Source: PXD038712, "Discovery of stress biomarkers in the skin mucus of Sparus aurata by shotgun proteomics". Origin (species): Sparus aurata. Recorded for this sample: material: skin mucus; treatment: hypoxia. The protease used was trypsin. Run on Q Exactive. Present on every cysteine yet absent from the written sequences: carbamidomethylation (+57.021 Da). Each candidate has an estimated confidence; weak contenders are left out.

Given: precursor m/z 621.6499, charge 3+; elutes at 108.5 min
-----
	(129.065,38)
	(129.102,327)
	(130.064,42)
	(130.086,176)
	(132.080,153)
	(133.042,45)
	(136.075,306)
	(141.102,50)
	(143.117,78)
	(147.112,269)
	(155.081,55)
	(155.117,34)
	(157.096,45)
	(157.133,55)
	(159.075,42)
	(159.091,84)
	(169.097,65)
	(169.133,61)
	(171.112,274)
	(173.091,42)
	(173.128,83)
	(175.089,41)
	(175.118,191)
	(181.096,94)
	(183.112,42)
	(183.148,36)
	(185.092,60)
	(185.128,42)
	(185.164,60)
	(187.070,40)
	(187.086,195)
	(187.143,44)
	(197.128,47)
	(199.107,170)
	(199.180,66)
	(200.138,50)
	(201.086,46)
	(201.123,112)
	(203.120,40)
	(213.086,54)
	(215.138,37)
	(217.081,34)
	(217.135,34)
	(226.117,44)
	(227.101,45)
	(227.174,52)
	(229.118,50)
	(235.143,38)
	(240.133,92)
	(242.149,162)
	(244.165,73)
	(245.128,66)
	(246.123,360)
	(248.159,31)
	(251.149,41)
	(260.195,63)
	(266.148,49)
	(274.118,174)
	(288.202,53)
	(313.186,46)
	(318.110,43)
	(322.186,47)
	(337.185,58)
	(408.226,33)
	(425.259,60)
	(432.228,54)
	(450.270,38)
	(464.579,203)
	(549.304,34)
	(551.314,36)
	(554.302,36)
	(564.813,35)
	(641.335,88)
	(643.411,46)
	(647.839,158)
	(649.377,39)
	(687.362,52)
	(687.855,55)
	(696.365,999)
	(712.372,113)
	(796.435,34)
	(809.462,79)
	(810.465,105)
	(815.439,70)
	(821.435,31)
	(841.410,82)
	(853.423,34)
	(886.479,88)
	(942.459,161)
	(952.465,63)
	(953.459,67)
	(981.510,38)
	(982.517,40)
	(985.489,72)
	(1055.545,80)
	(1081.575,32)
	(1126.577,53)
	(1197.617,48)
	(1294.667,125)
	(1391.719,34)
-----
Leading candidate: SWPTPPAALTEASEHLR
Conf.: 0.99
Calculated monoisotopic mass: 1861.9323 Da | Mass error: -2.4 ppm | Intensity explained: 37% | Backbone bonds with an ion: 14 of 16 | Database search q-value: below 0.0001 | Protein: Myosin Ic, paralog b (MYO1C, A0A671Y6T2) | Organism: Sparus aurata
Fragment matches:
- 159.09: imm(W)
- 175.12: y1
- 240.13: PAA internal
- 246.12: a2
- 266.15: PPA internal
- 274.12: b2
- 288.20: y2
- 337.19: PPAA internal
- 425.26: y3
- 450.27: PPAAL internal
- 551.31: PPAALT internal
- 554.30: y4
- 641.34: y5
- 647.84: y12++
- 687.36: y13-H2O++
- 687.86: y13-NH3++
- 696.37: y13++
- 712.37: y6
- 841.41: y7
- 942.46: y8
- 1055.55: y9
- 1126.58: y10
- 1197.62: y11
- 1294.67: y12
- 1391.72: y13
Looks chimeric with: LGALAHMSSLLK [z=2] - y1 147.11, b2 171.11, b3 242.15, y2 260.20, y7 815.44, y8 886.48, b10 981.51